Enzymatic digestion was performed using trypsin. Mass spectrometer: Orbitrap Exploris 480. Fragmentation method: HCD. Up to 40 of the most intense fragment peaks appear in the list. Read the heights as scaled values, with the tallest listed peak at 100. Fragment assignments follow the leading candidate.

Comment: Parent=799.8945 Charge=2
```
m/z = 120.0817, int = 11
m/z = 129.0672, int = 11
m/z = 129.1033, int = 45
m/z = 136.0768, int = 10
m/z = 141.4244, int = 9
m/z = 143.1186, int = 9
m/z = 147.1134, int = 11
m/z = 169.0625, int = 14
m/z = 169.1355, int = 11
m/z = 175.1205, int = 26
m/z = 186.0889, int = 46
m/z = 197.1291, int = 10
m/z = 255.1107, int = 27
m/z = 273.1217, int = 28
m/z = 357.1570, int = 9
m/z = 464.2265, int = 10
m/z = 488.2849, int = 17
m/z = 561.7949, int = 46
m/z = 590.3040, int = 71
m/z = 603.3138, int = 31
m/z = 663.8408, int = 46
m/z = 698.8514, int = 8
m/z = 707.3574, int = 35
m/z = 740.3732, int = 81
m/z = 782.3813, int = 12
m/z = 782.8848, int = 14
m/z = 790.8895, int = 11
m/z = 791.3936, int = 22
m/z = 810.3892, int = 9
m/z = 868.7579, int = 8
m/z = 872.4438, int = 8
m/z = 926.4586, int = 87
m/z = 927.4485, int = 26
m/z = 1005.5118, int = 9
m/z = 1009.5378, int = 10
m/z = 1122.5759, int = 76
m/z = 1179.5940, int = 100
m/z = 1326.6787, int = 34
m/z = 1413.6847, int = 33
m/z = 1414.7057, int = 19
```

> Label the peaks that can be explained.
175.1205: y1
488.2849: y4
603.3138: y5
740.3732: y6
926.4586: y7
1122.5759: y9
561.7949: y9++
1179.5940: y10
590.3040: y10++
1326.6787: y11
663.8408: y11++
1413.6847: y12
707.3574: y12++
186.0889: b2
273.1217: b3
698.8514: y12-NH3++
169.0625: b2-NH3
255.1107: b3-H2O
790.8895: p-H2O++
791.3936: p-NH3++
169.1355: int PV-CO
197.1291: int PV
120.0817: imm F

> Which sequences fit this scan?
GQSFGPVWHDELAR [99%]

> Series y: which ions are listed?
y1, y4, y5, y6, y7, y9, y10, y11 and y12.

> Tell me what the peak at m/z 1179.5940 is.
The ion observed at m/z 1179.5940 is y10. It represents the last 10 residues (GPVWHDELAR), charge 1+.

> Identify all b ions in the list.
b2 and b3.

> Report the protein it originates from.
UvrABC system protein A (C3Y92_07605, A0A4P6HMB8, Solidesulfovibrio carbinolicus), residues 370 to 383.